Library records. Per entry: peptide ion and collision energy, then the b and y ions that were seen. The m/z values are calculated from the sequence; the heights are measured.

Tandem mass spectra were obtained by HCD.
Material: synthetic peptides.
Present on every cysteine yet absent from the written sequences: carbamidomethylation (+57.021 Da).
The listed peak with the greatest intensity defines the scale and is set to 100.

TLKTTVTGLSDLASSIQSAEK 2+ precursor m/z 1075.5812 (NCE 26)
276.155/7 <y2>
343.234/16 <b3>
347.193/7 <y3>
434.225/22 <y4>
444.282/26 <b4>
545.329/18 <b5>
562.283/20 <y5>
644.398/51 <b6>
675.367/12 <y6>
745.445/22 <b7>
762.399/21 <y7>
802.467/9 <b8>
849.431/33 <y8>
915.551/36 <b9>
920.468/28 <y9>
968.515/76 <y19^2+>
1002.583/14 <b10>
1033.552/36 <y10>
1117.610/18 <b11>
1148.579/25 <y11>
1230.694/14 <b12>
1235.611/71 <y12>
1301.731/20 <b13>
1348.695/17 <y13>
1388.763/7 <b14>
1405.717/69 <y14>
1506.765/100 <y15>
1588.879/9 <b16>
1605.833/24 <y16>
1706.881/20 <y17>
1716.938/12 <b17>
1807.928/28 <y18>

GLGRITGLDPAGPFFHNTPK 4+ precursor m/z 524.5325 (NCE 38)
147.113/80 <y1>
171.113/34 <b2>
228.134/13 <b3>
244.166/100 <y2>
249.163/9 <b5^2+>
298.661/15 <y5^2+>
345.213/10 <y3>
372.195/11 <y6^2+>
384.235/9 <b4>
442.253/14 <b9^2+>
459.256/30 <y4>
490.780/81 <b10^2+>
494.256/55 <y8^2+>
522.767/50 <y9^2+>
526.298/21 <b11^2+>
554.809/26 <b12^2+>
558.285/28 <y10^2+>
596.315/62 <y5>
598.367/13 <b6>
603.336/10 <b13^2+>
606.812/14 <y11^2+>
655.389/58 <b7>
743.383/58 <y6>
768.473/24 <b8>
883.500/71 <b9>
890.452/41 <y7>
934.494/11 <y17^2+>
980.552/16 <b10>
987.505/21 <y8>
1044.526/24 <y9>
1108.611/14 <b12>
1115.563/10 <y10>

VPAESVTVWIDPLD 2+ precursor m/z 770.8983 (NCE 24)
247.129/10 <y2>
344.182/100 <y3>
459.209/35 <y4>
583.309/6 <b6>
684.356/13 <b7>
758.372/26 <y6>
783.425/34 <b8>
969.504/16 <b9>
1082.588/18 <b10>
1197.615/43 <b11>

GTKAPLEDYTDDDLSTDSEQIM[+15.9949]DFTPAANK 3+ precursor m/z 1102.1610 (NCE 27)
147.113/5 <y1>
261.156/16 <y2>
332.193/13 <y3>
358.208/10 <b4>
403.230/4 <y4>
500.283/100 <y5>
601.330/25 <y6>
697.388/7 <b7>
711.307/3 <b13^2+>
748.399/8 <y7>
767.849/3 <b14^2+>
812.415/8 <b8>
863.426/18 <y8>
919.402/4 <b17^2+>
975.478/6 <b9>
1010.461/32 <y9>
1027.440/3 <b19^2+>
1076.526/4 <b10>
1091.469/6 <b20^2+>
1123.545/20 <y10>
1148.011/4 <b21^2+>
1191.553/5 <b11>
1251.604/8 <y11>
1306.580/5 <b12>
1421.607/6 <b13>
1467.678/5 <y13>
1534.691/8 <b14>
1621.723/5 <b15>